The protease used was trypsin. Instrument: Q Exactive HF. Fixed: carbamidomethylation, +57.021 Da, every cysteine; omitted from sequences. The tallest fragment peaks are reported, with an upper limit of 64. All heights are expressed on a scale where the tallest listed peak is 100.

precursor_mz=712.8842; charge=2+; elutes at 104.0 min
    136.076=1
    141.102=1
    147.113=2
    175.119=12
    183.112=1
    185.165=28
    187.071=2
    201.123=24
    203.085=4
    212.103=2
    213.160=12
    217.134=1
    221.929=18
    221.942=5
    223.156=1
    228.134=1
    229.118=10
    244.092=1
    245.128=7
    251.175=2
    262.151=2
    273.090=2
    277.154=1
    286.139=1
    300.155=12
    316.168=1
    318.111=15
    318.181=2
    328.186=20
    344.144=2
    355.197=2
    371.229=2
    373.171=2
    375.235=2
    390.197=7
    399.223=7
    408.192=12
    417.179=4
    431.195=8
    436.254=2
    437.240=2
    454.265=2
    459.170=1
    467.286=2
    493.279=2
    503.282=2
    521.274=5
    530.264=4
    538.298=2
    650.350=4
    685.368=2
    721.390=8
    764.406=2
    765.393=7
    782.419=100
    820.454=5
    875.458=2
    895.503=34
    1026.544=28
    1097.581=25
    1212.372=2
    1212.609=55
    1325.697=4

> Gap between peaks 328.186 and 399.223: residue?
Peak-to-peak difference 71.037; matches alanine (A), residue mass 71.037.

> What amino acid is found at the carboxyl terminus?
R, that is, arginine.

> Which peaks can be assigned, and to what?
782.419  y6
1212.609  y10
895.503  y7
185.165  a2
1026.544  y8
1097.581  y9
201.123  LS internal
328.186  b3
318.111  DAM internal
408.192  PFY internal
175.119  y1
213.160  b2
300.155  LDA internal
229.118  LD internal
431.195  LDAM internal
765.393  y6-NH3
245.128  PF internal
399.223  b4
521.274  y4-NH3
203.085  AM internal
530.264  b5
1325.697  y11
538.298  y4
764.406  y6-H2O
262.151  y2
685.368  y5
375.235  y3
187.071  DA internal
371.229  a4
183.112  LS-H2O internal
136.076  imm. Y
217.134  PF-CO internal
316.168  AML internal
277.154  YL internal

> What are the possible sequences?
VLDAMLPFYLSR
Confidence: very high, 99%
Runners-up: -